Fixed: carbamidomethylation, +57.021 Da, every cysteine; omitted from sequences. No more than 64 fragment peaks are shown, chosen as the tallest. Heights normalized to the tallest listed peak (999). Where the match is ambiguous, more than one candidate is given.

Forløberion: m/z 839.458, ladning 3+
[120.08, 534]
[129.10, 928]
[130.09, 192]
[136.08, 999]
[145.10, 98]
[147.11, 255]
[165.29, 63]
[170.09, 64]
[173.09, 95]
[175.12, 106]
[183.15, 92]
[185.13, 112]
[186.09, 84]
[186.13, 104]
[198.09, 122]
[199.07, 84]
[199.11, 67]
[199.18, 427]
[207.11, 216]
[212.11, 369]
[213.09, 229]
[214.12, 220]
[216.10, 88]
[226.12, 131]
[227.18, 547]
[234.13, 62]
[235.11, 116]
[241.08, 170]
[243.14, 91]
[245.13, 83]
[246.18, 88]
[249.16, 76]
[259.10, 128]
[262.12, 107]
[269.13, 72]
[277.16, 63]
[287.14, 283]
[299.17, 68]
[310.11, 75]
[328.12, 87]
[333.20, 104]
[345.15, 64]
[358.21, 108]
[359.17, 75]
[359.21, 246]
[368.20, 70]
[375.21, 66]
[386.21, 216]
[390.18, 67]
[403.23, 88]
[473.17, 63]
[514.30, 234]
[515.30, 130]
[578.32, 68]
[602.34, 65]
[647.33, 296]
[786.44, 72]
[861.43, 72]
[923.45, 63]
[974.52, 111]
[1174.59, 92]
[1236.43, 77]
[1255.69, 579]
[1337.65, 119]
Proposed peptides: unknown
Precursor neutral mass: 2515.352 Da

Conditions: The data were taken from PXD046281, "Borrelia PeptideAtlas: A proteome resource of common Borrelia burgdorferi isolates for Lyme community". Origin (species): Borreliella burgdorferi.